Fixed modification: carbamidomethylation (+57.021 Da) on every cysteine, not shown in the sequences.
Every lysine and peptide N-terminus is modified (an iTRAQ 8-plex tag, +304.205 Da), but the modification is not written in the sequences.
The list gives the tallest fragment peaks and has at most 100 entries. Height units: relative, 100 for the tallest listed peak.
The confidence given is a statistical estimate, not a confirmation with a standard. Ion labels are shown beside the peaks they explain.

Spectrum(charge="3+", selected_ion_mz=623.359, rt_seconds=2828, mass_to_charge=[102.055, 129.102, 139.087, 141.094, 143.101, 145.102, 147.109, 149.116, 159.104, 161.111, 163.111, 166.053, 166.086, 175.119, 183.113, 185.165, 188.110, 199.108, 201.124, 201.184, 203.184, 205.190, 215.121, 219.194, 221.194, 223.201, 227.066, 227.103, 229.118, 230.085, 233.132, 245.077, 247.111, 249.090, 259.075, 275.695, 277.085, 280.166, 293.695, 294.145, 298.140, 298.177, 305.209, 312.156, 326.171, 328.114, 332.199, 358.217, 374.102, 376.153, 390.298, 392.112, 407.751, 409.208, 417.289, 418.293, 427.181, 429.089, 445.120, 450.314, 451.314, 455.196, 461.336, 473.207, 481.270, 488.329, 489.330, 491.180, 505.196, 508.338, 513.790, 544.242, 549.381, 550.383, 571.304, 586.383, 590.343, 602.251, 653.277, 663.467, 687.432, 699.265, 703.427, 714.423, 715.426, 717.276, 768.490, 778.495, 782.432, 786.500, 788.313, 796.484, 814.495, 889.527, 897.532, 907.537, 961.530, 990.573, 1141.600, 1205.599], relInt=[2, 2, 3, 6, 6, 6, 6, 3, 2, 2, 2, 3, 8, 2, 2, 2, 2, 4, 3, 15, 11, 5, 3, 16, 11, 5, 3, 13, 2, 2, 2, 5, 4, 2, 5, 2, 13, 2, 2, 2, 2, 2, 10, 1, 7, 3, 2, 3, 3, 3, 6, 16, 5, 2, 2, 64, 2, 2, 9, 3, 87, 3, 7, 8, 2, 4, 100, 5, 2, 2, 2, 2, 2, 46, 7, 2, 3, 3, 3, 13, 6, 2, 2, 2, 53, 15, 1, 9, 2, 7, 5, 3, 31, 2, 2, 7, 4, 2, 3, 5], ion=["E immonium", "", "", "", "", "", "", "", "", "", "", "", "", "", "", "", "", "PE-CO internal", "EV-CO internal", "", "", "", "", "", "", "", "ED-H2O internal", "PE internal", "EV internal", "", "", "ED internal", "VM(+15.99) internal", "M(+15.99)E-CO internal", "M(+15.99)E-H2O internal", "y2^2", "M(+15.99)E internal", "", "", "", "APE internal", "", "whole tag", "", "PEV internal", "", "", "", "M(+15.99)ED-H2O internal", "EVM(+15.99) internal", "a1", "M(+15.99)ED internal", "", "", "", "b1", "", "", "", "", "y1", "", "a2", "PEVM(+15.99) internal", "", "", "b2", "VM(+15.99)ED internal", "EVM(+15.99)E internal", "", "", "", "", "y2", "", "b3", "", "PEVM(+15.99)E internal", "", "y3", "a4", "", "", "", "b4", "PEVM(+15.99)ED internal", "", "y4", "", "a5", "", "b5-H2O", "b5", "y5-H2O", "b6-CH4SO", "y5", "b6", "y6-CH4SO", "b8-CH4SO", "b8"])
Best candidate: LAPEVM(+15.99)EDLVK - 99%
Source protein: Visinin-like protein 1 (Vsnl1, P62762)
Measured neutral mass: 1867.055 Da
Order taken from the database: none

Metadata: The sample originates from Rattus rattus. Sample conditions: material: INS-1E insulinoma cells; strain: INS-1E. Peptides were generated by digestion with trypsin. Spectra were recorded on LTQ Orbitrap Velos using HCD fragmentation.